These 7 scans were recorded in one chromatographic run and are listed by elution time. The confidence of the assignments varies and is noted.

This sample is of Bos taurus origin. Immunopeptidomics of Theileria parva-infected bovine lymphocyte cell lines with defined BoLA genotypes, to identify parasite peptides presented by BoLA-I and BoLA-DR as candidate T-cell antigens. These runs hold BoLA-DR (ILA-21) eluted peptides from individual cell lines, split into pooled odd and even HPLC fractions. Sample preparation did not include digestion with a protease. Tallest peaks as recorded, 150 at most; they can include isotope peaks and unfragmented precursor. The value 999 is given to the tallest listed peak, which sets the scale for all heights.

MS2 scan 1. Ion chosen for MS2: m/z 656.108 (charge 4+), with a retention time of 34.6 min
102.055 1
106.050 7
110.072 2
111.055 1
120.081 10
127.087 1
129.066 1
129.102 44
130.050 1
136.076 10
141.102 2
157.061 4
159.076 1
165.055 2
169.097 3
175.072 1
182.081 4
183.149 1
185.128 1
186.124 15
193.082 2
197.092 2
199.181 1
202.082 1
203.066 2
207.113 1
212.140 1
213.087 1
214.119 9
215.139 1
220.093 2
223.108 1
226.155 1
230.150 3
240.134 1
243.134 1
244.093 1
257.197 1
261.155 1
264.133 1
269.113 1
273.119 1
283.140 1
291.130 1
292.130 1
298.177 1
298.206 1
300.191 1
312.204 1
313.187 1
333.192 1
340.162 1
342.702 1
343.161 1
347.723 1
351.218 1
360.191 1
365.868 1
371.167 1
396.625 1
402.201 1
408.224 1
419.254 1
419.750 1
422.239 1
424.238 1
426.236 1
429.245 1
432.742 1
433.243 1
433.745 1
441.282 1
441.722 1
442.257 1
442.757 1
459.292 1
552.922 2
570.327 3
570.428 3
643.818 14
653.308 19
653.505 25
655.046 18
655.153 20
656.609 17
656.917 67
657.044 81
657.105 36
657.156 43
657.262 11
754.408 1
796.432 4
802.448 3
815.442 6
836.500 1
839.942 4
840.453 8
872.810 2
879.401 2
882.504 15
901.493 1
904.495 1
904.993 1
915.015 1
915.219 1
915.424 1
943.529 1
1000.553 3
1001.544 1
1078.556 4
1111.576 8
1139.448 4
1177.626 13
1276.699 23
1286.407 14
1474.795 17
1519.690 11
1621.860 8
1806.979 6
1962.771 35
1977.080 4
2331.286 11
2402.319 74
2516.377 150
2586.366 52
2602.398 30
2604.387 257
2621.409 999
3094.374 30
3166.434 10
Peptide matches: {"QYNRRFVNVVPTFGKKKGPNANS": 0.90}
Modified residues: none
Assigned peaks: 2621.409: prec, 2516.377: b22, 2402.319: b21, 1276.699: b10, 1474.795: b12, 1177.626: b9, 2331.286: b20, 136.076: immonium Y, 120.081: immonium F, 1621.860: b13, 106.050: y1, 815.442: y8, 1806.979: b15, 1078.556: b8, 839.942: b14²⁺, 1000.553: y10, 220.093: y2, 203.066: y2-NH3, 943.529: y9, 202.082: y2-H2O, 408.224: y8²⁺, 291.130: y3, 240.134: b5³⁺, 273.119: y3-H2O, 360.191: b8³⁺, 426.236: b10³⁺, 264.133: a2, 292.130: b2

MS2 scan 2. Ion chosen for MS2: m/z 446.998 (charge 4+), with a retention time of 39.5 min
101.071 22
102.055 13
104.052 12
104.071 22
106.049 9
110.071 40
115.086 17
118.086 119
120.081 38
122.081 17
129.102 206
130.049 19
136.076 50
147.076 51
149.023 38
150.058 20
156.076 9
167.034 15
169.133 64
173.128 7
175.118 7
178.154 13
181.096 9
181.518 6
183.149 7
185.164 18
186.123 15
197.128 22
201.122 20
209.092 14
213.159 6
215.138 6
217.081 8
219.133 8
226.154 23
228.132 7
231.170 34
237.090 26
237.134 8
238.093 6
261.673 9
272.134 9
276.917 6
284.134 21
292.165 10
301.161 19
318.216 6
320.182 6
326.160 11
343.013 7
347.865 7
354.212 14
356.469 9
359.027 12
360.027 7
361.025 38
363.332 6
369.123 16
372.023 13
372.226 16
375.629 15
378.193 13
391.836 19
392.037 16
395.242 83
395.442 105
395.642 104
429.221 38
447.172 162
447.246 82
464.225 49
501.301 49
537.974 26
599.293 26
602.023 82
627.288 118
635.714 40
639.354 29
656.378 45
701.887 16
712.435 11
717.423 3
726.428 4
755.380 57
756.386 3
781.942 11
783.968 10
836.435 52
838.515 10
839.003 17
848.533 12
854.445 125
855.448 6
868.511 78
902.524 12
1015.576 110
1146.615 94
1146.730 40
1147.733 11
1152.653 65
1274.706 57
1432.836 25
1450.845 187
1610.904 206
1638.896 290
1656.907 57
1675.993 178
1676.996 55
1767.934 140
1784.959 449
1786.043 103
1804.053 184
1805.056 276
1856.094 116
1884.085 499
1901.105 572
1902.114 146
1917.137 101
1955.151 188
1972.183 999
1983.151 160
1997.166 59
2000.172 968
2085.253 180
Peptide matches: {"NRRSLIQFMKQVHQ": 0.80}
Assigned peaks: 1784.959: prec, 1638.896: b13, 1610.904: a13, 1015.576: b8, 1146.615: b9, 868.511: b7, 1274.706: b10, 147.076: y1, 110.071: immonium H, 120.081: immonium F, 639.354: y5, 101.071: immonium Q, 284.134: y2, 130.049: y1-NH3, 701.887: b11²⁺, 104.052: immonium M, 320.182: y5²⁺
Probable second peptide in the scan: RSGYYKVLGKGKLPKQPVIV/5 at m/z 446.88, with 118.086: y1, 231.170: y2, 301.161: b3, 464.225: b4, 627.288: b5, 755.380: b6, 854.445: b7, 1152.653: b10, 1450.845: b13, 1675.993: b15, 1804.053: b16, 1901.105: b17, 2000.172: b18

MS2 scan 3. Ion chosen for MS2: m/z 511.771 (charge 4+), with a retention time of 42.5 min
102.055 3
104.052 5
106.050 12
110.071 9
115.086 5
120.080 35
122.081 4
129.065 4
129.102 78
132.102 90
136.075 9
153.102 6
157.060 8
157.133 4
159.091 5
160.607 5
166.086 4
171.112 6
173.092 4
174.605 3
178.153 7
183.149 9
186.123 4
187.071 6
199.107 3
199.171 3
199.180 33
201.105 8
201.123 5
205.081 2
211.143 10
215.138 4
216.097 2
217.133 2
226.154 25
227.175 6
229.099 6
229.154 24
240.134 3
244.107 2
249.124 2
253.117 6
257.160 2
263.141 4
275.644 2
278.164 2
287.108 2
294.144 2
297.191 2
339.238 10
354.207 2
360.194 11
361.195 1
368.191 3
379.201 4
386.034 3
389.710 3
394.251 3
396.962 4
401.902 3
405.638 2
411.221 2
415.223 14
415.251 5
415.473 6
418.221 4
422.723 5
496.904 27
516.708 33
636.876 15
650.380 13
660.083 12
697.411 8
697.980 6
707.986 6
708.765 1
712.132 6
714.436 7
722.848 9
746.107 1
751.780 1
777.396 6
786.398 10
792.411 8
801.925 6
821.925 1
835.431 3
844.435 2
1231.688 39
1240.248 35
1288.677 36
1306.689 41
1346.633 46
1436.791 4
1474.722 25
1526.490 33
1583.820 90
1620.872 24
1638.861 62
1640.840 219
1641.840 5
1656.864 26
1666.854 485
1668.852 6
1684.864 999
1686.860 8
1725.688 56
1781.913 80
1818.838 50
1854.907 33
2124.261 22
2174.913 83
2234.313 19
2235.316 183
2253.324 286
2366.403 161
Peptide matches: {"LPKPAKPM(ox)SQMRMATPML": 0.40, "LPKPAKPMSQM(ox)RMATPML": 0.30, "LPKPAKPMSQMRM(ox)ATPML": 0.20}
Assigned peaks for the leading candidate: 1684.864: b15, 1666.854: b15-H2O, 132.102: y1, 1583.820: b14, 1781.913: b16, 1656.864: a15, 226.154: int. PK, 1620.872: b15-CH4SO, 360.194: y3, 339.238: b3, 211.143: b2, 183.149: a2, 792.411: b14²⁺, 201.105: int. PM-CO, 229.099: int. PM, 171.112: int. TP-CO, 104.052: immonium M, 263.141: y2, 173.092: int. AT, 199.107: int. TP, 216.097: int. SQ, 297.191: int. KPA, 361.195: y3 13C

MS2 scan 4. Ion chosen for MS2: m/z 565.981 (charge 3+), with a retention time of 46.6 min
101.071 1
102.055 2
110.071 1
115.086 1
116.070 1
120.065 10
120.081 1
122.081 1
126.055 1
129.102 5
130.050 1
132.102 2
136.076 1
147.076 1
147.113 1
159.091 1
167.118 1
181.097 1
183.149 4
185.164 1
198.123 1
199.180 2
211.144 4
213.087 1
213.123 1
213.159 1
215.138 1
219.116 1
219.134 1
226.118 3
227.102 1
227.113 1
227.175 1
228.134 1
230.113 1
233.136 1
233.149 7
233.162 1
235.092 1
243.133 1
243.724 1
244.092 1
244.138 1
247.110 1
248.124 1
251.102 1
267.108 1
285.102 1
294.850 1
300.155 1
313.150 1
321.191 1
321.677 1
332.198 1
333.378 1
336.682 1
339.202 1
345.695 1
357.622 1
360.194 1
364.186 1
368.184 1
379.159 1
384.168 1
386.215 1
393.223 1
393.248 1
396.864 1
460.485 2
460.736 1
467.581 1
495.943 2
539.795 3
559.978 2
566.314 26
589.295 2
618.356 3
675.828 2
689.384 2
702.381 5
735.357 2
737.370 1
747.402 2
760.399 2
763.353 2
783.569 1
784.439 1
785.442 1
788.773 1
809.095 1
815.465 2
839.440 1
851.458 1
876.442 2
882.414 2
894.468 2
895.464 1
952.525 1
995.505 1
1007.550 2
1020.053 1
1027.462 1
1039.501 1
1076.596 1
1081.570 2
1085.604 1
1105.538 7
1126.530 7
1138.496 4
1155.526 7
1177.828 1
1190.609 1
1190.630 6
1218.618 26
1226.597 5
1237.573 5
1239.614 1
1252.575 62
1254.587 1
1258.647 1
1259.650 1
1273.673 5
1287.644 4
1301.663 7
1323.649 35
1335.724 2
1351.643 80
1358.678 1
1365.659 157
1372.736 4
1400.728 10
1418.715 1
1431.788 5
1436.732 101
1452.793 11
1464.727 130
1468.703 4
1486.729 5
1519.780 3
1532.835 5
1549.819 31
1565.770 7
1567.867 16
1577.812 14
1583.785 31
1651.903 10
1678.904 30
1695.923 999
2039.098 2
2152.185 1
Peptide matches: {"SRAAFRLFETRITQ": 0.55}
Assigned peaks: 1695.923: prec, 1452.793: y12, 1431.788: b12-NH3, 1532.835: b13-NH3, 618.356: y5, 539.795: b9²⁺, 559.978: prec-H2O³⁺, 747.402: y6, 689.384: b6, 1007.550: y8, 1335.724: b11, 102.055: immonium E, 894.468: y7, 876.442: y7-H2O, 147.076: y1, 120.081: immonium F, 101.071: immonium Q, 248.124: y2, 393.223: b7-NH3²⁺, 227.113: b2-NH3, 130.050: y1-NH3, 336.682: b6-NH3²⁺, 230.113: y2-H2O, 386.215: b4, 895.464: y7 13C
Probable second peptide in the scan: LPQSYLIHEHM(ox)VIT/3 at m/z 566.30, with 120.065: y1, 211.144: b2, 233.149: y2, 339.202: b3, 589.295: b5, 702.381: b6, 815.465: b7, 882.414: y7, 952.525: b8, 1081.570: b9, 1218.618: b10, 1358.678: y11, 1365.659: b11, 1464.727: b12, 1486.729: y12, 1577.812: b13, 1583.785: y13

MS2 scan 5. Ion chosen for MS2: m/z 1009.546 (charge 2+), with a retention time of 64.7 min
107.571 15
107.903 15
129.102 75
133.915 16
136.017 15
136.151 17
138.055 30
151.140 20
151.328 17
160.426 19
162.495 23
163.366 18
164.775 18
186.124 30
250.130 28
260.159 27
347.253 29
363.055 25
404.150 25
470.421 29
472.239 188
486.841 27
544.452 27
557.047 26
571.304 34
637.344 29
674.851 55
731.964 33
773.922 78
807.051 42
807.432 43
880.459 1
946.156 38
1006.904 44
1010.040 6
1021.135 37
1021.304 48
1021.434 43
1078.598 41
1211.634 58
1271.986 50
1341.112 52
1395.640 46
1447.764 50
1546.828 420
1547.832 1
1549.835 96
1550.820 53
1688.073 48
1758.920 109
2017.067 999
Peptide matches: {"(pyro)-QATGKPAQYIAVHVVPDQL": 0.90}
Modified residues: cyclisation to pyroglutamate on the N-terminus
Assigned peaks: 1546.828: b15, 472.239: y4, 1758.920: b17, 1549.835: y14, 773.922: b15²⁺, 1211.634: b12, 674.851: b13²⁺, 1447.764: b14, 807.432: y7, 571.304: y5, 260.159: y2, 1547.832: b15 13C

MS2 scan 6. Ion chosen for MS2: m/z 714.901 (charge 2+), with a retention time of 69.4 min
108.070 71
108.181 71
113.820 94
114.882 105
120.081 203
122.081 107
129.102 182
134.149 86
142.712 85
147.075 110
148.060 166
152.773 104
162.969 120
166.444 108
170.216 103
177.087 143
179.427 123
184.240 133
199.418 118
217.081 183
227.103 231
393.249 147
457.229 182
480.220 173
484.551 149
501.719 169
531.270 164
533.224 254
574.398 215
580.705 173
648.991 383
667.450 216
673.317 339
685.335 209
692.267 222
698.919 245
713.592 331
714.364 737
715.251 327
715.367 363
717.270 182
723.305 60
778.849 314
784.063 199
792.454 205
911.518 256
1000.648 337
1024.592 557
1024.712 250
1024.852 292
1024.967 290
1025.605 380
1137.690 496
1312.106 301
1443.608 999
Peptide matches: {"KNVLIVEDIIDTG": 0.90}
Modified residues: none
Assigned peaks: 1024.592: b9, 1137.690: b10, 911.518: b8, 667.450: b6, 177.087: y2

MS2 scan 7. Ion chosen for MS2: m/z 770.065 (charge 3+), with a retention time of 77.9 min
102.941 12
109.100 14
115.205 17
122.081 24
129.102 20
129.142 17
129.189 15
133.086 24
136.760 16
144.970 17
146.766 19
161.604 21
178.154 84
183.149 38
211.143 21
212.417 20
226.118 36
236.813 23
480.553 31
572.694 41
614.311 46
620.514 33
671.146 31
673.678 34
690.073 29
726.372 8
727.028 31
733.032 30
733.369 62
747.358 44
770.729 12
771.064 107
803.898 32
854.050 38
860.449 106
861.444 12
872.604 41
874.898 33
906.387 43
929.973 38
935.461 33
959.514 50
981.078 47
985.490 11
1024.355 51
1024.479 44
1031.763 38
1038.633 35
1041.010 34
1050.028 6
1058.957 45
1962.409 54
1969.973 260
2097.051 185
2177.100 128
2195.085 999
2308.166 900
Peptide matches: {"LPQSYLIHEHMVITDRIEN": 0.90}
Modified residues: none
Assigned peaks: 2195.085: y18, 2308.166: prec, 1969.973: y16, 2177.100: y18-H2O, 860.449: y7, 959.514: y8, 614.311: y10²⁺, 747.358: y6, 183.149: a2, 226.118: int. PQ, 1041.010: y17-NH3²⁺, 803.898: y13²⁺, 211.143: b2, 985.490: y16²⁺